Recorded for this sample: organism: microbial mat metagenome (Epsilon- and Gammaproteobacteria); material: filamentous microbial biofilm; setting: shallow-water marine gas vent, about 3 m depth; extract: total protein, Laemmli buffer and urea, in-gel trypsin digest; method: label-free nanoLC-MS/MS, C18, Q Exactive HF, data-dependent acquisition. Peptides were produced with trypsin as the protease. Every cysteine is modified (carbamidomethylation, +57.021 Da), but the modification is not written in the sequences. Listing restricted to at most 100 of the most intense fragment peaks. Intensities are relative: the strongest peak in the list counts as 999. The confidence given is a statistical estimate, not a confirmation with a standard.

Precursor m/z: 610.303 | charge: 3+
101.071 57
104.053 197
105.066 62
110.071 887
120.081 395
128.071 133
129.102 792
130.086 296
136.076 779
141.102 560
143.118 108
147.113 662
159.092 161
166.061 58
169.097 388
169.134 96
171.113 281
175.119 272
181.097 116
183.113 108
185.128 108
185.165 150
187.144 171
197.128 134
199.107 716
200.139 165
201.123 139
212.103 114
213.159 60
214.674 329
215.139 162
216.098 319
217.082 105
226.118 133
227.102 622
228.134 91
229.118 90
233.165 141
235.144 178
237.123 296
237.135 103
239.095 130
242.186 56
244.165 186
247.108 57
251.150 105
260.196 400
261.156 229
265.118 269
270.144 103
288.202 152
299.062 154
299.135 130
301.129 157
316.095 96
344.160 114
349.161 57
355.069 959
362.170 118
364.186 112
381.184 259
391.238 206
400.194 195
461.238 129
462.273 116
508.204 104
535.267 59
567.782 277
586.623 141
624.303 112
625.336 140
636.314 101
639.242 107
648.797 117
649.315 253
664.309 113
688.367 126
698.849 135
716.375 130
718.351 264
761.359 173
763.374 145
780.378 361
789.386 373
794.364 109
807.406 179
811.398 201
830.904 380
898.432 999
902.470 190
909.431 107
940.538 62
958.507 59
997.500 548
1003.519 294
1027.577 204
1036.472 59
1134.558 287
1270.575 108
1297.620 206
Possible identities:
#1 VPTYAYHVSGEYAMLK (0.99)
Elemental formula: C85H125N19O24S
Monoisotopic mass: 1827.8866 Da
Intensity explained: 36%
Backbone bonds with an ion: 12 of 15
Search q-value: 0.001
Observed mass: 1827.887 Da
Assigned peaks: 147.113 -> y1 | 260.196 -> y2 | 391.238 -> y3 | 462.273 -> y4 | 625.336 -> y5 | 811.398 -> y7 | 898.432 -> y8 | 997.500 -> y9 | 1134.558 -> y10 | 567.782 -> y10++ | 1297.620 -> y11 | 649.315 -> y11++ | 197.128 -> b2 | 461.238 -> b4 | 129.102 -> y1-H2O | 130.086 -> y1-NH3 | 242.186 -> y2-H2O | 169.134 -> a2 | 344.160 -> internal PTY-H2O | 362.170 -> internal PTY | 400.194 -> internal YHV | 104.053 -> Imm-M | 110.071 -> Imm-H | 136.076 -> Imm-Y